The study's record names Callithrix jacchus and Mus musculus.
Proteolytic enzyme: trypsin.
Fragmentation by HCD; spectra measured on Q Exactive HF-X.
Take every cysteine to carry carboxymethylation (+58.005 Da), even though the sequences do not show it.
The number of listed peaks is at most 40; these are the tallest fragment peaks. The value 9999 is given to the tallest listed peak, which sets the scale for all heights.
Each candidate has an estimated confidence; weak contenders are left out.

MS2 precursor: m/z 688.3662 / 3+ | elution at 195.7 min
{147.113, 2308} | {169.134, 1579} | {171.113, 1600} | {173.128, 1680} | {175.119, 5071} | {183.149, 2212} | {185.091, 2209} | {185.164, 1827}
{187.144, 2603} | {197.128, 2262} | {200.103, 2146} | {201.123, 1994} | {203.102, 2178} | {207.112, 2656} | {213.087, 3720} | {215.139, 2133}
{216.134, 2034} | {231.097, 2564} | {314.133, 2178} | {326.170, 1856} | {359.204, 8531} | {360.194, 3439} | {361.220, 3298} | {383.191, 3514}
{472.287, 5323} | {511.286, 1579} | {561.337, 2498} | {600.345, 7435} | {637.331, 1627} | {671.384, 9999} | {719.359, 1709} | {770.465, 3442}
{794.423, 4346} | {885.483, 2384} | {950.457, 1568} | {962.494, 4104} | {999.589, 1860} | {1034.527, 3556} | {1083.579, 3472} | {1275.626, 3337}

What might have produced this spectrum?
ETIGLVHTEPTDVAQLPSR, very high

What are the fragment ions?
y6 at 671.384 | y3 at 359.204 | y5 at 600.345 | y4 at 472.287 | y1 at 175.119 | b9-H2O at 962.494 | b2-H2O at 213.087 | b4-H2O at 383.191 | y10 at 1083.579 | b12-H2O at 1275.626 | internal TI-CO at 187.144 | b2 at 231.097 | y8 at 885.483 | internal TI-H2O at 197.128 | internal PS at 185.091 | a2 at 203.102 | internal PTD at 314.133 | internal AQ at 200.103 | internal TI at 215.139 | b3-H2O at 326.170 | internal IG at 171.113

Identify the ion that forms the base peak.
m/z 671.384: y6, the last 6 residues (AQLPSR), charge 1+.

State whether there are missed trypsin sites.
No missed sites.